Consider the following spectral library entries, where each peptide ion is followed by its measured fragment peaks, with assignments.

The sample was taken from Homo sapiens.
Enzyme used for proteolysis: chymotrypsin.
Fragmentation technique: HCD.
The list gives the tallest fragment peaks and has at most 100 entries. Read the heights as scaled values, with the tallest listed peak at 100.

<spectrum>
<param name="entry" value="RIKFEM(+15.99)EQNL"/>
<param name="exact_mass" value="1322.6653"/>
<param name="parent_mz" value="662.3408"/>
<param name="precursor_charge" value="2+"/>
<mass>120.081 129.103 132.102 157.109 187.108 200.140 212.092 213.088 226.083 228.135 229.119 240.099 242.198 243.110 246.146 258.109 259.076 270.193 277.086 277.119 287.220 294.146 355.126 356.194 357.178 374.205 379.223 388.221 398.289 405.145 411.222 416.216 424.155 434.739 443.745 452.258 461.746 466.739 475.744 484.257 490.256 498.769 499.261 507.774 517.363 522.255 525.776 527.347 530.768 531.262 539.773 545.358 547.277 547.771 556.283 564.796 565.289 573.801 579.277 579.771 582.798 587.790 588.282 596.795 597.289 598.825 599.321 604.313 605.800 607.834 612.825 613.320 621.338 621.831 630.343 631.321 636.314 639.340 639.833 644.825 646.406 653.337 653.830 656.390 666.370 674.401 757.438 785.433 821.437 858.486 886.481 922.484 932.469 950.479 986.545 1014.540 1050.544 1078.538 1129.569 1193.568</mass>
<relInt>4 3 5 3 3 5 6 3 4 5 17 5 5 4 23 4 5 17 9 3 4 4 4 10 5 6 9 4 23 5 3 5 4 3 8 7 5 5 12 25 4 4 14 20 5 5 8 4 8 10 33 14 4 6 18 26 39 8 6 8 7 6 29 54 100 3 5 3 20 7 8 10 8 30 65 8 3 8 20 9 3 12 40 4 4 25 9 3 14 3 15 5 3 21 3 14 6 28 3 6</relInt>
<ann>"imm. F" "" "y1" "" "" "" "" "" "" "y2-H2O" "y2-NH3" "" "a2" "" "y2" "" "" "b2" "" "" "" "" "" "y3-H2O" "y3-NH3" "y3" "" "" "b3" "int(M(+15.99)EQ)" "b6(2+)" "" "int(FEM(+15.99))" "" "" "" "" "b7-H2O(2+)" "b7(2+)" "" "" "" "" "" "a4" "" "" "b4-H2O" "b8-H2O(2+)" "b8-NH3(2+)" "b8(2+)" "b4" "" "" "" "" "" "" "" "" "" "b9-H2O(2+)" "b9-NH3(2+)" "b9(2+)" "" "" "" "" "" "" "" "" "" "" "prec-CH4SO(2+)" "" "" "" "" "" "a5" "prec-H2O(2+)" "prec-NH3(2+)" "b5-H2O" "" "b5" "b6-CH4SO" "" "b6" "" "b7-CH4SO" "a7" "b7-H2O" "b7" "" "b8-CH4SO" "a8" "b8" "" ""</ann>
</spectrum>
P(correct): 99%

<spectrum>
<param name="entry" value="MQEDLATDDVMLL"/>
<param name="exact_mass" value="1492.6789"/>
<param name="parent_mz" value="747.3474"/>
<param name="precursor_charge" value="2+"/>
<mass>129.102 132.102 133.043 136.076 148.513 149.075 156.077 159.092 166.087 173.129 178.313 182.081 183.113 187.108 187.144 188.071 197.129 199.181 201.087 201.124 205.098 215.103 215.140 217.137 221.129 227.103 227.176 229.118 229.155 233.165 242.150 243.080 243.134 245.132 245.186 257.150 258.109 260.107 279.135 300.157 330.131 332.110 340.151 346.145 355.235 358.162 376.227 386.193 389.150 403.147 403.184 404.204 411.188 431.178 461.171 469.194 486.221 501.200 502.216 504.177 510.205 536.735 540.232 557.257 559.740 560.241 562.219 589.267 595.854 615.245 617.261 633.256 660.303 688.299 717.395 730.325 760.299 771.335 781.838 789.346 841.357 885.921 888.360 904.374 972.399 983.376 990.414 996.519 997.016 1001.390 1005.382 1019.401 1066.527 1083.436 1090.473 1100.458 1118.469 1163.659 1231.499 1249.510</mass>
<relInt>20 12 4 16 5 3 5 5 11 4 46 8 4 6 8 6 5 5 4 9 5 4 5 22 7 3 4 5 17 6 4 4 5 22 66 4 7 15 4 3 7 17 4 4 4 6 7 5 8 7 4 5 4 8 6 7 5 8 5 14 5 3 6 5 5 6 9 6 3 4 19 5 4 33 4 5 6 6 4 14 4 9 4 13 4 4 4 5 10 13 4 100 7 4 7 34 67 4 12 19</relInt>
<ann>"" "y1" "" "" "" "" "" "" "" "" "" "" "" "int(DV-CO)" "" "" "" "" "" "int(DL-CO)" "" "int(DV)" "" "int(ML-CO)" "" "" "y2-H2O" "int(DL)" "" "" "" "b2-NH3" "" "int(ML)" "y2" "" "int(QE)" "b2" "" "int(DLA)" "int(DDV)" "int(TDD)" "int(EDL-H2O)" "int(DVM)" "" "int(EDL)" "y3" "" "b3" "int(ATDD)" "" "" "" "int(TDDV)" "int(DDVM)" "" "int(QEDL)" "" "" "b4" "" "" "" "" "" "" "" "a5" "" "" "b5" "" "a6" "b6" "" "" "" "b7-H2O" "" "b7" "" "" "" "b8" "" "" "" "" "" "b9-H2O" "" "b9" "" "" "a10" "b10-H2O" "b10" "" "b11-H2O" "b11"</ann>
</spectrum>
P(correct): 99%

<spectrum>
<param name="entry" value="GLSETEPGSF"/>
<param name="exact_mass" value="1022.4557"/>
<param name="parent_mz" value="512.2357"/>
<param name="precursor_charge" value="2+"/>
<mass>102.055 117.066 120.081 129.103 136.076 143.118 145.061 149.060 155.082 166.087 171.113 178.312 182.082 187.144 189.087 199.072 201.124 207.113 209.092 213.087 217.082 221.129 224.103 231.098 235.108 240.135 242.114 249.124 253.119 256.093 258.145 260.125 267.134 274.119 282.109 284.104 288.120 292.130 300.120 302.114 310.141 318.130 325.152 335.136 341.182 353.146 357.141 365.199 369.178 384.225 387.189 389.183 407.194 412.220 420.715 429.163 429.720 447.173 452.215 468.174 470.226 485.321 486.184 488.236 494.250 496.244 503.249 506.310 514.263 536.237 581.258 586.368 589.284 596.353 599.268 610.285 614.363 617.279 622.296 640.306 658.317 678.359 711.380 723.369 729.390 739.375 749.396 753.343 757.385 771.353 779.442 808.404 812.428 814.407 822.413 830.438 840.373 840.423 858.389 858.433</mass>
<relInt>3 2 57 3 2 35 3 2 9 100 17 2 2 6 3 4 3 3 2 4 9 3 2 4 12 6 15 5 21 3 5 2 28 10 2 3 3 4 7 8 5 6 3 2 4 6 2 4 5 2 2 24 69 3 8 5 2 3 2 3 4 4 4 3 3 2 3 2 2 3 5 2 2 3 9 6 6 4 2 10 8 6 8 5 20 15 4 3 36 3 3 4 2 6 3 6 4 16 2 23</relInt>
<ann>"imm. E" "int(GS-CO)" "imm. F" "" "" "a2" "int(GS)" "" "int(PG)" "y1" "b2" "" "" "" "int(SE-CO)" "int(SE-H2O)" "int(LS)" "" "" "int(ET-H2O)" "int(SE)" "" "int(PGS-H2O)" "int(ET)" "y2-H2O" "b3-H2O" "int(PGS)" "" "y2" "" "b3" "" "" "" "" "" "" "y3-H2O" "int(SET-H2O)" "" "y3" "int(SET)" "" "" "" "" "" "" "b4-H2O" "" "b4" "y4-H2O" "y4" "" "" "" "" "int(SETE)" "" "" "b5-H2O" "" "" "b5" "" "" "" "" "" "y5" "" "" "a6" "" "b6-H2O" "" "" "b6" "" "" "" "" "" "" "" "" "" "b8-H2O" "" "b8" "" "" "" "" "" "" "b9-H2O" "" "b9" ""</ann>
</spectrum>
P(correct): 99%

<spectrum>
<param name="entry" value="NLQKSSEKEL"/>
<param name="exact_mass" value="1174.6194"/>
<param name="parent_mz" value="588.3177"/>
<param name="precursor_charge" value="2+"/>
<mass>129.103 132.103 155.119 183.114 195.114 197.129 200.140 211.109 225.124 228.135 239.151 240.136 242.151 243.135 245.162 257.162 258.146 261.146 322.142 338.184 339.168 345.179 356.195 369.179 389.241 400.203 400.696 401.229 409.208 414.201 422.242 432.212 456.745 457.241 458.251 461.738 465.751 466.244 467.263 470.743 474.222 474.756 479.749 484.290 496.741 500.263 505.254 508.775 513.767 514.262 518.284 522.293 522.772 525.233 527.285 531.298 531.778 536.290 542.260 543.244 554.296 560.271 560.307 561.254 562.289 565.317 570.802 571.297 571.323 579.315 579.808 605.317 640.345 658.355 670.355 671.339 674.339 683.339 688.366 689.351 692.349 752.361 769.387 770.374 782.372 787.398 799.398 800.385 802.435 804.424 811.434 817.409 820.445 898.468 913.468 915.493 930.493 931.479 940.477 948.503</mass>
<relInt>32 7 5 10 5 9 100 3 3 35 7 18 5 52 5 6 4 7 3 2 6 2 24 2 15 4 3 2 3 3 2 6 4 2 4 4 16 11 5 7 3 8 2 3 2 2 7 11 20 14 3 2 51 2 3 15 18 16 2 7 2 4 11 10 2 4 7 3 6 12 26 7 2 4 3 13 4 2 13 7 23 2 6 3 4 15 7 6 4 4 5 9 32 2 2 13 9 15 3 22</relInt>
<ann>"" "y1" "" "" "" "" "a2" "b2-NH3" "" "b2" "" "int(EK-H2O)" "int(LQ)" "y2-H2O" "" "int(QK)" "int(EK)" "y2" "" "b3-H2O" "b3-NH3" "int(SEK)" "b3" "" "y3" "" "" "" "" "" "" "int(KSSE)" "" "" "b8(2+)" "" "y8-H2O(2+)" "y8-NH3(2+)" "b4-NH3" "" "int(SEKE)" "y8(2+)" "" "b4" "" "" "" "" "b9-H2O(2+)" "b9-NH3(2+)" "y4" "y9-H2O(2+)" "b9(2+)" "" "" "y9(2+)" "" "" "" "" "b5-NH3" "" "" "" "" "" "" "" "b5" "prec-H2O(2+)" "prec-NH3(2+)" "y5" "b6-H2O" "b6" "" "" "y6-H2O" "" "" "" "y6" "" "b7-H2O" "b7-NH3" "" "b7" "" "" "y7-H2O" "" "" "" "y7" "b8-NH3" "" "b8" "y8-H2O" "y8-NH3" "" "y8"</ann>
</spectrum>
P(correct): 99%

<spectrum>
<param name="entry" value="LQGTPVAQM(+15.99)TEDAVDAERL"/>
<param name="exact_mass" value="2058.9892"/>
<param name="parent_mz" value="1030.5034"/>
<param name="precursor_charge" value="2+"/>
<mass>169.134 197.129 214.156 225.124 238.119 242.151 268.166 269.125 287.136 288.204 298.141 298.177 299.172 306.146 315.131 316.151 337.188 339.204 354.215 355.199 365.183 372.225 382.210 383.194 396.226 397.210 400.221 408.226 417.247 418.221 426.236 466.232 479.263 488.285 516.268 536.285 554.295 563.284 568.347 578.332 596.343 603.312 649.369 667.380 702.381 732.838 733.339 765.352 773.418 774.358 777.428 795.439 798.900 821.894 822.392 830.899 881.424 888.380 888.446 900.929 909.934 920.703 924.461 964.958 989.502 990.000 998.506 1012.990 1017.489 1021.500 1022.000 1058.485 1118.536 1130.094 1130.936 1173.518 1186.453 1195.458 1201.574 1265.572 1289.011 1312.609 1329.633 1339.568 1340.572 1375.619 1376.610 1381.053 1393.631 1400.670 1444.629 1446.646 1464.669 1563.737 1596.792 1642.780 1643.776 1660.791 1754.860 1818.861</mass>
<relInt>9 7 3 8 3 37 7 4 6 10 5 3 13 4 3 4 3 4 3 12 3 7 14 3 7 5 22 3 6 3 4 5 3 28 3 3 2 5 3 11 8 30 8 5 11 3 3 3 27 3 4 3 16 8 9 100 6 4 17 8 4 3 3 5 3 5 5 5 13 10 15 3 29 5 7 3 3 8 14 29 3 5 12 5 10 4 10 3 26 21 3 4 51 6 28 3 4 59 5 12</relInt>
<ann>"int(PV-CO)" "int(PV)" "a2" "b2-NH3" "" "b2" "int(PVA)" "int(QGT-H2O)" "int(QGT)" "y2" "" "int(TPV)" "b3" "" "" "" "" "" "" "int(GTPV)" "" "a4" "b4-H2O" "b4-NH3" "int(PVAQ)" "" "b4" "" "y3" "" "" "" "b5-H2O" "y4" "" "" "" "" "a6" "b6-H2O" "b6" "y5" "b7-H2O" "b7" "y6" "y13(2+)" "y13(2+) 13C" "" "y7" "" "b8-H2O" "b8" "y15-CH4SO(2+)" "y15-H2O(2+)" "y15-NH3(2+)" "y15(2+)" "y16(2+)" "" "y8" "y17-H2O(2+)" "y17(2+)" "" "b9-H2O" "b18(2+)" "" "" "prec-CH4SO(2+)" "" "y9" "prec-H2O(2+)" "prec-NH3(2+)" "" "y10" "" "" "" "" "" "y11-CH4SO" "y11" "" "" "y12-CH4SO" "" "" "y12-H2O" "y12-NH3" "" "y12" "y13-CH4SO" "" "y13-H2O" "y13" "y14" "y15-CH4SO" "y15-H2O" "b16" "y15" "y17-CH4SO" "y17"</ann>
</spectrum>
P(correct): 99%